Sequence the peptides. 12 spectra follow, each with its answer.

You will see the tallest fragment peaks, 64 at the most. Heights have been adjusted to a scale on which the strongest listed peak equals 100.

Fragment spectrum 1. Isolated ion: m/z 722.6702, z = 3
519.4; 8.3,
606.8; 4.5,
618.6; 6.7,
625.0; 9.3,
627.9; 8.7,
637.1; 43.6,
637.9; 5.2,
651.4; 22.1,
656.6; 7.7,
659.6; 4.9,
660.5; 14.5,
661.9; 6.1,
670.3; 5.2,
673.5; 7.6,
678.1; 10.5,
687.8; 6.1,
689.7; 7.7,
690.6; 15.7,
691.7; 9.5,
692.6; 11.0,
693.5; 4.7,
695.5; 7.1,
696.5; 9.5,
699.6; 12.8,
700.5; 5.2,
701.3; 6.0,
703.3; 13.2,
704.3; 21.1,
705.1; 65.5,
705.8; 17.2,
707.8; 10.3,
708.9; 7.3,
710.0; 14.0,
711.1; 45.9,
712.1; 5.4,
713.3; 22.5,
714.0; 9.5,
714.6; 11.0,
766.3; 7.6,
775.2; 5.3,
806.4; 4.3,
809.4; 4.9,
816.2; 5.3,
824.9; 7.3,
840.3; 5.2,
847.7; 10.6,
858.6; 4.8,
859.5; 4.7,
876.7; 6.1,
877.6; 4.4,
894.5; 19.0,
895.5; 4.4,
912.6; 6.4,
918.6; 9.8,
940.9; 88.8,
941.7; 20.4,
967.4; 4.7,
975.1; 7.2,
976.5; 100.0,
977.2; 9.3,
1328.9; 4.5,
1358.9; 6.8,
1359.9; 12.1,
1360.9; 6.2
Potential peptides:
- EHGENEPTPEQAQTVSVDAK (90%)
Elemental formula: C89H140N26O37; Matched intensity: 21%; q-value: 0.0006; Organism: Selaginella moellendorffii; Precursor neutral mass: 2164.989 Da
Fragment matches: {"y_12(2+)": 637.1, "b_12-H2O(2+)": 651.4, "b_8": 894.5, "b_12(2+)": 660.5, "y_8": 847.7, "y_9": 918.6, "b_6": 696.5, "b_11(2+)": 625.0, "y_12-H2O(2+)": 627.9, "y_5": 519.4, "b_18(2+)": 975.1, "y_6": 618.6, "b_14(2+)": 775.2, "b_8 isotope": 895.5}

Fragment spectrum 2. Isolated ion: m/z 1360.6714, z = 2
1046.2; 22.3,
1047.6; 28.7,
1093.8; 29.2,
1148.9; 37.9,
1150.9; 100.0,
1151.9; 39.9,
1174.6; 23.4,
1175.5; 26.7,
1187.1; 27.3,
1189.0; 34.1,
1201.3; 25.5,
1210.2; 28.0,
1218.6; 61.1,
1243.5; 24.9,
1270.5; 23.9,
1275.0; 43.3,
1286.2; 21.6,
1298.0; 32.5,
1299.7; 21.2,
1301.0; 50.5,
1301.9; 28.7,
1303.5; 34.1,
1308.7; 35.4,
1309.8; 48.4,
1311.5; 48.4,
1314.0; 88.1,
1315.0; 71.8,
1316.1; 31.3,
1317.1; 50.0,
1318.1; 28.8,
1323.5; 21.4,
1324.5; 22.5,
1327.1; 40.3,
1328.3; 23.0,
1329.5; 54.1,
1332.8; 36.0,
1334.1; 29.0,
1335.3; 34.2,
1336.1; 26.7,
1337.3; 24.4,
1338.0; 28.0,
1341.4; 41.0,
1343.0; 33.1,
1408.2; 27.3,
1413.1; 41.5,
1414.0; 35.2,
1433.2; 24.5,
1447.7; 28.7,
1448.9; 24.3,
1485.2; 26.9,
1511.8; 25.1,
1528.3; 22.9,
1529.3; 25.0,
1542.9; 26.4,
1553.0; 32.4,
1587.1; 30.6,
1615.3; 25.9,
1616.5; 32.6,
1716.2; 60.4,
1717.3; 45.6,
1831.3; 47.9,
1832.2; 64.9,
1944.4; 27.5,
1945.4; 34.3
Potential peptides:
- AVDSGVTFLDTSDVYGPHTNEVLVGK (90%)
Elemental formula: C120H186N30O42; Matched intensity: 35%; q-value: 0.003; Precursor neutral mass: 2719.328 Da
Fragment matches: {"y_11": 1150.9, "y_12": 1314.0, "y_12 isotope": 1315.0, "y_17 isotope": 1832.2, "y_16": 1716.2, "y_17": 1831.3, "y_16 isotope": 1717.3, "y_13": 1413.1, "y_11 isotope": 1151.9, "b_13": 1308.7, "y_13 isotope": 1414.0, "y_18 isotope": 1945.4, "y_10": 1093.8, "y_18": 1944.4, "y_15": 1615.3, "y_14 isotope": 1529.3, "y_14": 1528.3}

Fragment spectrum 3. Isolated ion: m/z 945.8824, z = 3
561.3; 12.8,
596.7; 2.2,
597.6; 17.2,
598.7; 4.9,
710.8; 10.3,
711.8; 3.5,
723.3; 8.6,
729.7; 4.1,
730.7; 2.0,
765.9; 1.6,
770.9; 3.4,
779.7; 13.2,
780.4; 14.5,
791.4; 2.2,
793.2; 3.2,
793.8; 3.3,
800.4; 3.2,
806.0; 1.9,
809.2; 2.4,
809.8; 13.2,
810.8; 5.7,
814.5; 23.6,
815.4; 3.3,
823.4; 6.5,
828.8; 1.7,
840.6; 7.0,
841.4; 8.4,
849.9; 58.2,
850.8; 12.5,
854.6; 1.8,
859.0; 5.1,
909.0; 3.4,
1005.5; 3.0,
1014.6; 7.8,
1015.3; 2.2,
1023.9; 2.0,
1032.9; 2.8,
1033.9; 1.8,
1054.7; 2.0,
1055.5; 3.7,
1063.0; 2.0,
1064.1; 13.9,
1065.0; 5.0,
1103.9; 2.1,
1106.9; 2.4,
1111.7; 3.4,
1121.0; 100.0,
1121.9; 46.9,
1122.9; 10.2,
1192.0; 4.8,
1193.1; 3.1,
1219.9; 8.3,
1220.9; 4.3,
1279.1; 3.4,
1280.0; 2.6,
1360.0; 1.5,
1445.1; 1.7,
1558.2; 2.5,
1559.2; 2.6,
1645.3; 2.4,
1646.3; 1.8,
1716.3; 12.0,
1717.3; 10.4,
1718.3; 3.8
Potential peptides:
- TVVEVLAAEGHLPQLSAPDVVIPVLLR (90%)
Elemental formula: C130H219N33O37; Matched intensity: 71%; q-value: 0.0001; Precursor neutral mass: 2834.625 Da
Fragment matches: {"y_10": 1121.0, "b_17-H2O(2+)": 849.9, "y_10 isotope": 1121.9, "y_5": 597.6, "b_15(2+)": 779.7, "y_7": 809.8, "y_10(2+)": 561.3, "b_17": 1716.3, "b_17 isotope": 1717.3, "y_6": 710.8, "b_14(2+)": 723.3, "b_12": 1219.9, "b_16(2+)": 823.4, "y_7 isotope": 810.8, "b_17(2+)": 859.0, "y_5 isotope": 598.7, "y_11": 1192.0, "b_12 isotope": 1220.9, "y_6 isotope": 711.8, "y_8": 909.0, "y_12": 1279.1, "y_11 isotope": 1193.1, "y_12 isotope": 1280.0, "b_15 isotope": 1559.2, "b_15": 1558.2, "y_15(2+)": 809.2, "b_11": 1106.9, "b_16": 1645.3, "y_11(2+)": 596.7, "y_10-NH3": 1103.9, "y_20(2+)": 1063.0, "y_9": 1023.9, "b_16 isotope": 1646.3, "b_14": 1445.1}

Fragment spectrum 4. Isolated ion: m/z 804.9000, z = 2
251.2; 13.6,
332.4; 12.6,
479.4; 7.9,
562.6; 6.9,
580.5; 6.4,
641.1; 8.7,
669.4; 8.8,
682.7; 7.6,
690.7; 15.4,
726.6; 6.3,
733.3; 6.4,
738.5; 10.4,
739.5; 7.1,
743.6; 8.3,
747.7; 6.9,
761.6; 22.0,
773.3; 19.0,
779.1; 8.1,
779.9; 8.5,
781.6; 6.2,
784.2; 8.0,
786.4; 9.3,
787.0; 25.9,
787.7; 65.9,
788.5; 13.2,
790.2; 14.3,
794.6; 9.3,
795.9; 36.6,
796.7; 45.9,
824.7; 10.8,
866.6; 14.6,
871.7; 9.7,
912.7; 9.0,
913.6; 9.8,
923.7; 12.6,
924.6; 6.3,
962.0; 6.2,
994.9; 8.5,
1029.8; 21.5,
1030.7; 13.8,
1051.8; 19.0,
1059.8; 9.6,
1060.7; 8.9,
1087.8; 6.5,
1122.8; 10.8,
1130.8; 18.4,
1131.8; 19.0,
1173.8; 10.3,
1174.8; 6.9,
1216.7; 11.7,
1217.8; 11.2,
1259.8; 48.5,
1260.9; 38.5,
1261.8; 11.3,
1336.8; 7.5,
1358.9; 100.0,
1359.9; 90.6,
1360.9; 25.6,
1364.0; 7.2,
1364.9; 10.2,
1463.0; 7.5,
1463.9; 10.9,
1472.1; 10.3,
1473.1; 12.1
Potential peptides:
- HLVETYQSEEFVK (99%)
Elemental formula: C73H109N17O24; Matched intensity: 50%; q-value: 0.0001; Precursor neutral mass: 1607.785 Da
Fragment matches: {"y_11": 1358.9, "y_11 isotope": 1359.9, "y_10": 1259.8, "y_10 isotope": 1260.9, "precursor-H2O(2+)": 795.9, "y_8": 1029.8, "y_9": 1130.8, "y_7": 866.6, "y_8 isotope": 1030.7, "b_2": 251.2, "b_3-H2O": 332.4, "b_10": 1216.7, "b_10 isotope": 1217.8, "y_6": 738.5, "y_12": 1472.1, "b_7": 871.7, "b_6": 743.6, "b_4": 479.4, "b_11(2+)": 682.7, "b_12": 1463.0, "b_11": 1364.0, "b_5-H2O": 562.6, "b_9": 1087.8, "b_5": 580.5, "b_6-NH3": 726.6}

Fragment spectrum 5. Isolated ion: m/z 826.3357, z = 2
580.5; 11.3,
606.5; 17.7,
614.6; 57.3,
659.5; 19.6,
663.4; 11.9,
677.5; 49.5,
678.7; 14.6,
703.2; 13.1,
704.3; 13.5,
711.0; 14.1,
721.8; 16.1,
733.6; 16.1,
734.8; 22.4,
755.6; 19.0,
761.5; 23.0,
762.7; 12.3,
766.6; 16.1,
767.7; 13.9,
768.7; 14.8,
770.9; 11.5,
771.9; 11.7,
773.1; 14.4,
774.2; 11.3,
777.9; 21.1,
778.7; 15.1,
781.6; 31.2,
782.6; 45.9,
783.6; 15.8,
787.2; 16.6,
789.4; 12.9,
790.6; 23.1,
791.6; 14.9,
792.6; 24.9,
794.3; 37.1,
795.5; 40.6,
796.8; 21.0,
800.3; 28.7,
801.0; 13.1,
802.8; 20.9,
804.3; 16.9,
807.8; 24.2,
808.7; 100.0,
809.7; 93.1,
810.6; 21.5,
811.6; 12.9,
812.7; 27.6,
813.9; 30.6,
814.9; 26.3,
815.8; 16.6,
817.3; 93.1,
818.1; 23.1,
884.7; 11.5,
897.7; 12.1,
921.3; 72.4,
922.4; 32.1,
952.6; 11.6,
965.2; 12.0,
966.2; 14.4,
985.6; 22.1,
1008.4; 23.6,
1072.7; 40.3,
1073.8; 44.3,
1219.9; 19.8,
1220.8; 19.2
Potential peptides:
- TSDEFSTENYDSEK (90%)
Elemental formula: C68H98N16O32; Matched intensity: 8%; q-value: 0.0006; Precursor neutral mass: 1650.657 Da
Fragment matches: {"precursor-H2O(2+)": 817.3, "y_9": 1072.7}

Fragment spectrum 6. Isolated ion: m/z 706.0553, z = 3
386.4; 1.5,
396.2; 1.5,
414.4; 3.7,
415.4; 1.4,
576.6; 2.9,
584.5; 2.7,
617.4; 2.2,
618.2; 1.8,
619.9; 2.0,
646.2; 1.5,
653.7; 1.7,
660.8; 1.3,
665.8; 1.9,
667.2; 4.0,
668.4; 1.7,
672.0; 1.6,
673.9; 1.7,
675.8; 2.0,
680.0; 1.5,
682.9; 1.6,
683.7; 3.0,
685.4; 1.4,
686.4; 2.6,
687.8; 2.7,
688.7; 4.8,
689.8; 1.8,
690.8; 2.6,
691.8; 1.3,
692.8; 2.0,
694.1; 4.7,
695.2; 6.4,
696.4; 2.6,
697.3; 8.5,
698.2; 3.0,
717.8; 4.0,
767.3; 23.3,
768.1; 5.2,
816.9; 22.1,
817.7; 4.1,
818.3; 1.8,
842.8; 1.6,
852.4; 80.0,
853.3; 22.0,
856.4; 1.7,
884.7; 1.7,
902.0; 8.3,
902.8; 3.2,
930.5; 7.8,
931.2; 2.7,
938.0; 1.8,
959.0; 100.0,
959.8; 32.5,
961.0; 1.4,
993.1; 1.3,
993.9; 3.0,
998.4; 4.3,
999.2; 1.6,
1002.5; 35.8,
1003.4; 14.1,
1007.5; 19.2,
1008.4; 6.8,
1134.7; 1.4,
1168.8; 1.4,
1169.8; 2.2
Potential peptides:
- LSGGVAVVTVGAQTETELKEK (99%)
Elemental formula: C91H158N24O33; Matched intensity: 49%; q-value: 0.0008; Precursor neutral mass: 2115.144 Da
Fragment matches: {"y_19(2+)": 959.0, "y_16(2+)": 852.4, "y_14(2+)": 767.3, "y_15(2+)": 816.9, "y_17(2+)": 902.0, "y_12(2+)": 667.2, "b_5": 414.4, "b_7": 584.5, "y_11(2+)": 617.4, "b_5 isotope": 415.4}

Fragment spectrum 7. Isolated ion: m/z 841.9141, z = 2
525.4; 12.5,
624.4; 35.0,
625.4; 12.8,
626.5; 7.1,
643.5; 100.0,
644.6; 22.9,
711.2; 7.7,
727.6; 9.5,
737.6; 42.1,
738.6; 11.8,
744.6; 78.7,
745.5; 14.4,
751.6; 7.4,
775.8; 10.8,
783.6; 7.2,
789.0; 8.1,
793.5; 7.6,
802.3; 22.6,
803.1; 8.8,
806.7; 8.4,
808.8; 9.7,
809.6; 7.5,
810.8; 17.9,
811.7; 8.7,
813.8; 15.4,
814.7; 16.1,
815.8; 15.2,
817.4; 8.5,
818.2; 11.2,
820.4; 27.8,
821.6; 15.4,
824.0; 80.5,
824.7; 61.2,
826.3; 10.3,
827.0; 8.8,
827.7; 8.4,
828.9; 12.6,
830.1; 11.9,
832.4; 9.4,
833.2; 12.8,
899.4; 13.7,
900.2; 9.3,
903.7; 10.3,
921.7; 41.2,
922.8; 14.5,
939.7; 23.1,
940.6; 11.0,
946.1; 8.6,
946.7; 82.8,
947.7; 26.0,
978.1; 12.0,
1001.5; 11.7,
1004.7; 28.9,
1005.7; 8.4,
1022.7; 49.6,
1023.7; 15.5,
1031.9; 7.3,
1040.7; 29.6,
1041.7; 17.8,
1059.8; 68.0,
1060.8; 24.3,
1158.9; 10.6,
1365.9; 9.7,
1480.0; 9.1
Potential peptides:
- DFFDVLTTTPDLNGK (99%)
Elemental formula: C76H115N17O26; Matched intensity: 58%; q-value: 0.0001; Precursor neutral mass: 1681.814 Da
Fragment matches: {"y_6": 643.5, "y_9": 946.7, "y_7": 744.6, "y_10": 1059.8, "b_9-H2O": 1022.7, "b_6": 737.6, "b_8-H2O": 921.7, "b_5": 624.4, "b_9": 1040.7, "y_9 isotope": 947.7, "y_10 isotope": 1060.8, "b_8": 939.7, "y_6 isotope": 644.6, "b_9-H2O isotope": 1023.7, "b_8-H2O isotope": 922.8, "y_7 isotope": 745.5, "b_5 isotope": 625.4, "precursor-H2O(2+)": 833.2, "b_4": 525.4, "b_6 isotope": 738.6, "b_8 isotope": 940.6, "y_11": 1158.9, "b_12": 1365.9, "y_7-NH3": 727.6, "b_13": 1480.0, "y_13(2+)": 711.2}

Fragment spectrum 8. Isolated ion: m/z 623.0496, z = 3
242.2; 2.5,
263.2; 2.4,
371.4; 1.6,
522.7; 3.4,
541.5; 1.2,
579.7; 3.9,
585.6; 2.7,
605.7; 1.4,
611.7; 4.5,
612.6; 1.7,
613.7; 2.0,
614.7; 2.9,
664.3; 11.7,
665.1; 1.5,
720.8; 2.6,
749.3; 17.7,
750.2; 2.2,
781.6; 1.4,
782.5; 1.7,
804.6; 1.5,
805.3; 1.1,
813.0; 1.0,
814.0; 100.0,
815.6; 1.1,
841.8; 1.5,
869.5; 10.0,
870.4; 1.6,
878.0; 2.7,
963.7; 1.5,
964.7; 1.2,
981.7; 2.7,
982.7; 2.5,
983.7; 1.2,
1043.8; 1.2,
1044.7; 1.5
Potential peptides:
- LQEGIVTATLLALAGLKR (90%)
Elemental formula: C84H151N23O24; Matched intensity: 76%; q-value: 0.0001; Precursor neutral mass: 1866.127 Da
Fragment matches: {"y_16(2+)": 814.0, "y_15(2+)": 749.3, "y_13(2+)": 664.3, "y_17-NH3(2+)": 869.5, "y_12(2+)": 614.7, "y_17(2+)": 878.0, "y_17(3+)": 585.6, "y_14(2+)": 720.8, "b_2": 242.2}

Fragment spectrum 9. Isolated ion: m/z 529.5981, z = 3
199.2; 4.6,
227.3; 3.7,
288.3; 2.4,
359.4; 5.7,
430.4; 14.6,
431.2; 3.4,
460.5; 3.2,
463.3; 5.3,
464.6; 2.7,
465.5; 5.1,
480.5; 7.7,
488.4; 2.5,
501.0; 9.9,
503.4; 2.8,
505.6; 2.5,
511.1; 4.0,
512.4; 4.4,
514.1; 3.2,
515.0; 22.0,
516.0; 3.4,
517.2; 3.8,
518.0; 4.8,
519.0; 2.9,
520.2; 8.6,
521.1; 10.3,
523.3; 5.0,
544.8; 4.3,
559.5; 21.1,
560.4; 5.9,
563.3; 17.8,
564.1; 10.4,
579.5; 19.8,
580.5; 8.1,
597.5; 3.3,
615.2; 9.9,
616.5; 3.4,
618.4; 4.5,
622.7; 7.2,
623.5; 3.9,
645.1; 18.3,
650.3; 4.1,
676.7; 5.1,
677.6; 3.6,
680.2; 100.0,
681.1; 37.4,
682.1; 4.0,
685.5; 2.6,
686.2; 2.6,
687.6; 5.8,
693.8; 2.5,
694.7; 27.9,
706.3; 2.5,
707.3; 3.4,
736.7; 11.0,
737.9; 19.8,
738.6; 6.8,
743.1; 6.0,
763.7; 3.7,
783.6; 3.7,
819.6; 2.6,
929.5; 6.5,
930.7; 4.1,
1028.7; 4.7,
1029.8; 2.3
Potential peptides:
- AYLHAEEDVEAALR (99%)
Elemental formula: C69H107N19O24; Matched intensity: 23%; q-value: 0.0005; Precursor neutral mass: 1585.772 Da
Fragment matches: {"b_9(2+)": 515.0, "y_5": 559.5, "b_10(2+)": 579.5, "y_4": 430.4, "b_11(2+)": 615.2, "b_8": 929.5, "y_5 isotope": 560.4, "y_3": 359.4, "b_8(2+)": 465.5, "b_9": 1028.7, "b_8 isotope": 930.7, "y_4 isotope": 431.2, "b_6": 685.5, "y_2": 288.3, "b_9 isotope": 1029.8}

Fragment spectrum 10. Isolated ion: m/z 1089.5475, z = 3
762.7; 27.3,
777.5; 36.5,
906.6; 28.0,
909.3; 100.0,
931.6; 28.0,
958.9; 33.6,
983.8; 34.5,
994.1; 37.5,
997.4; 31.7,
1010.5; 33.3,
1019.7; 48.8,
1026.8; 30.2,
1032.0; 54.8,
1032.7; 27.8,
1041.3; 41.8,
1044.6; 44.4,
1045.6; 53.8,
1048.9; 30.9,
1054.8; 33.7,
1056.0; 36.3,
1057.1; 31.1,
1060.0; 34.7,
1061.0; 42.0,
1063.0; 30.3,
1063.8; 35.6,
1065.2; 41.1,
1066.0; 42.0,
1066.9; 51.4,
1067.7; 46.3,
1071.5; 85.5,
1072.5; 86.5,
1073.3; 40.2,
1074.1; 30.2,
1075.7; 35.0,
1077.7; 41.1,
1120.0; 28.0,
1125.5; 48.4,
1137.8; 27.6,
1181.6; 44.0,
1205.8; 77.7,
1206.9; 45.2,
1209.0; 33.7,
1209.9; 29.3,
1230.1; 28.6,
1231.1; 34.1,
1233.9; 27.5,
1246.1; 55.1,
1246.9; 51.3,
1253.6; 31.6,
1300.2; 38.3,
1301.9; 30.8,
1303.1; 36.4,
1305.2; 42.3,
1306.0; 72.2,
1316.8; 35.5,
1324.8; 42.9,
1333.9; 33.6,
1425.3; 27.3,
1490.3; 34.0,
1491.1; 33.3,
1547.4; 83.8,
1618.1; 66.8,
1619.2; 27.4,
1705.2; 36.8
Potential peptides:
- HVLVVVDPADYPTVLDSLQGELENDEMIR (90%)
Elemental formula: C143H228N36O49S; Matched intensity: 22%; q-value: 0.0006; Organism: Selaginella moellendorffii; Precursor neutral mass: 3265.621 Da
Fragment matches: {"y_10": 1205.8, "b_12": 1306.0, "b_23(2+)": 1246.1, "b_19(2+)": 1032.0, "y_8": 1019.7, "y_10 isotope": 1206.9, "b_22(2+)": 1181.6, "y_6": 777.5, "b_24(2+)": 1303.1, "b_27(2+)": 1490.3, "y_11": 1333.9, "y_7": 906.6, "b_7": 762.7}

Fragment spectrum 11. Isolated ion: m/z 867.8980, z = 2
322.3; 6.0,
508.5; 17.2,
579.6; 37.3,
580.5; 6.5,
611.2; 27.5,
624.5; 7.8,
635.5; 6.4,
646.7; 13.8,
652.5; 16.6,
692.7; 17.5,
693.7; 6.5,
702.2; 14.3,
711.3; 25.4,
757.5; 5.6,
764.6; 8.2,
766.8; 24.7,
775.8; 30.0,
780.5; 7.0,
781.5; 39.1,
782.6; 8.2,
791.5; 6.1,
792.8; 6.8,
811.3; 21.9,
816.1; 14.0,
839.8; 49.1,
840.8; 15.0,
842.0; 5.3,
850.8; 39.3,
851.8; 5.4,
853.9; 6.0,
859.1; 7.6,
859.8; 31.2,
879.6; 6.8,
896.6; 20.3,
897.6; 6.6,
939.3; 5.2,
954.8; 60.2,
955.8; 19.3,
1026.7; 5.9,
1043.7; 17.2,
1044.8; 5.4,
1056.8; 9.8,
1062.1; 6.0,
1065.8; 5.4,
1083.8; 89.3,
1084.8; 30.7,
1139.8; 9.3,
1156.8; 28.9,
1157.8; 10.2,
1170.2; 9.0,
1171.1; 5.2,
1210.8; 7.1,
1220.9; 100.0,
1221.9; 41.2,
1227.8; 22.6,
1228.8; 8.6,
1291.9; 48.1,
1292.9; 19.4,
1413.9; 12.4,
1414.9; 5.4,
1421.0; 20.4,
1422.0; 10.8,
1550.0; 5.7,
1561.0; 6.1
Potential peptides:
- NAEEAHEDFIAWFR (99%)
Elemental formula: C79H107N21O24; Matched intensity: 86%; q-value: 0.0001; Precursor neutral mass: 1733.781 Da
Fragment matches: {"y_9": 1220.9, "y_8": 1083.8, "y_7": 954.8, "y_6": 839.8, "y_10": 1291.9, "y_9 isotope": 1221.9, "b_7": 781.5, "y_4": 579.6, "y_8 isotope": 1084.8, "y_12(2+)": 775.8, "b_10": 1156.8, "y_9(2+)": 611.2, "y_11(2+)": 711.3, "y_12-H2O(2+)": 766.8, "b_11": 1227.8, "y_13(2+)": 811.3, "y_11": 1421.0, "b_8": 896.6, "y_10 isotope": 1292.9, "y_7 isotope": 955.8, "y_5": 692.7, "b_9": 1043.7, "y_3": 508.5, "b_6": 652.5, "y_6 isotope": 840.8, "y_11-H2O(2+)": 702.2, "y_10(2+)": 646.7, "b_12": 1413.9, "y_11 isotope": 1422.0, "b_10 isotope": 1157.8, "b_10-NH3": 1139.8, "b_11 isotope": 1228.8, "b_7-NH3": 764.6, "b_7 isotope": 782.6, "a_6": 624.5, "precursor-H2O(2+)": 859.1, "b_11-NH3": 1210.8, "b_8-NH3": 879.6, "b_8 isotope": 897.6, "y_4 isotope": 580.5, "y_5 isotope": 693.7, "b_6-NH3": 635.5, "b_13": 1561.0, "y_2": 322.3, "b_9-NH3": 1026.7, "y_12": 1550.0, "b_12 isotope": 1414.9, "y_8-H2O": 1065.8, "b_9 isotope": 1044.8}

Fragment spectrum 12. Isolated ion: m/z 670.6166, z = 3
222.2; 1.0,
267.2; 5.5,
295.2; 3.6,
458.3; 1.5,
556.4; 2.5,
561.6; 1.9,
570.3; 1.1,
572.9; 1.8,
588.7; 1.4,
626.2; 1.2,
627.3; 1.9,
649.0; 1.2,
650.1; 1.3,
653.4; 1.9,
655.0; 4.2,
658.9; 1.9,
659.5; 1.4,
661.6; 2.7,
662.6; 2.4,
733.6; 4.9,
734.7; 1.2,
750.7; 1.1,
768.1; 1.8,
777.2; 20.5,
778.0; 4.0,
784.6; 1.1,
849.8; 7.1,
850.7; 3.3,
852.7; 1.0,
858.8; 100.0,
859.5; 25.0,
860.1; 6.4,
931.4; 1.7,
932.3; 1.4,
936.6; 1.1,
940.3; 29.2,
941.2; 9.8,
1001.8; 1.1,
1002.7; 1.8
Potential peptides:
- MYYSNTEGGAWSTHYDK (99%)
Elemental formula: C89H120N22O30S; Matched intensity: 62%; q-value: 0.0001; Precursor neutral mass: 2008.828 Da
Fragment matches: {"y_15(2+)": 858.8, "y_16(2+)": 940.3, "y_14(2+)": 777.2, "a_2": 267.2, "y_13(2+)": 733.6, "b_2": 295.2}

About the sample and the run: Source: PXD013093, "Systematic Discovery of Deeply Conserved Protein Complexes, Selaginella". Source organism: Selaginella moellendorffii. The proteins were cleaved with trypsin. The mass spectrometer used for acquisition was Orbitrap Fusion Lumos. Fragment tolerance: 0.5 m/z.